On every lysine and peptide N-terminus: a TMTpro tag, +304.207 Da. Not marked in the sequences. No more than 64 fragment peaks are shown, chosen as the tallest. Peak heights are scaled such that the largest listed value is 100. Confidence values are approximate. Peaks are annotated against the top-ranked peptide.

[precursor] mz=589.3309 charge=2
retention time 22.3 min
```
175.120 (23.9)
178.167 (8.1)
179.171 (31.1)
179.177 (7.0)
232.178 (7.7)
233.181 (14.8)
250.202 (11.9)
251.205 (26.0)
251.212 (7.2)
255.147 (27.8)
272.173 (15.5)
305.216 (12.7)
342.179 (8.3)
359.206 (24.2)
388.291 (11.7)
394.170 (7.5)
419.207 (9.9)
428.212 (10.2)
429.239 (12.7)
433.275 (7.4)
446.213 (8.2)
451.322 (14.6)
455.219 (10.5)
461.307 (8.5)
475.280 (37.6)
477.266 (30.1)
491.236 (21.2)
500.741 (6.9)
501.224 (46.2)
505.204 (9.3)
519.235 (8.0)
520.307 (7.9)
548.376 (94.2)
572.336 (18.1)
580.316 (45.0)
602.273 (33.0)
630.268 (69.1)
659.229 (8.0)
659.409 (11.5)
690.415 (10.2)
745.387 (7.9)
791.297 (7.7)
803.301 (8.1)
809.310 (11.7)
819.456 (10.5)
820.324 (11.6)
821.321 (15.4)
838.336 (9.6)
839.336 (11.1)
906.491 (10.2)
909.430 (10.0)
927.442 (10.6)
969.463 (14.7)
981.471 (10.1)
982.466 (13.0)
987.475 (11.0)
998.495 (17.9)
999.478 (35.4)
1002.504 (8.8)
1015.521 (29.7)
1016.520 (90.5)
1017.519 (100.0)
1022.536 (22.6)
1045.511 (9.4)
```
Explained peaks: y2-NH3 = 255.147, y3 = 359.206, y1 = 175.120, y2 = 272.173, whole tag = 305.216, b5 = 819.456, b6 = 906.491, b4 = 690.415, y3-NH3 = 342.179, b2 = 520.307, y7 = 745.387, b1 = 433.275
Leading candidate: QSLGESPR
Assignment confidence: confident
Runners-up: none found
Modifications: only the fixed ones
Elemental formula: C43[13C]7H85N13[15N]2O17
Precursor mass error: +4.2 ppm
Matched intensity: 13%
Bond coverage: 6 of 7
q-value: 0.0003
Source protein: Actin-binding LIM protein 1 (Ablim1, Q8K4G5)
Location: 465-472
Precursor neutral mass: 1176.647 Da
Order taken from the database: L3-G4

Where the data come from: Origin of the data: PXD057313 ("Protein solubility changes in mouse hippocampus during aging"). Source species: Mus musculus. Sample conditions: run type: fraction series; material: hippocampus; fraction: 27. Digest: trypsin. Note that the data were acquired on Orbitrap Exploris 480 with HCD fragmentation.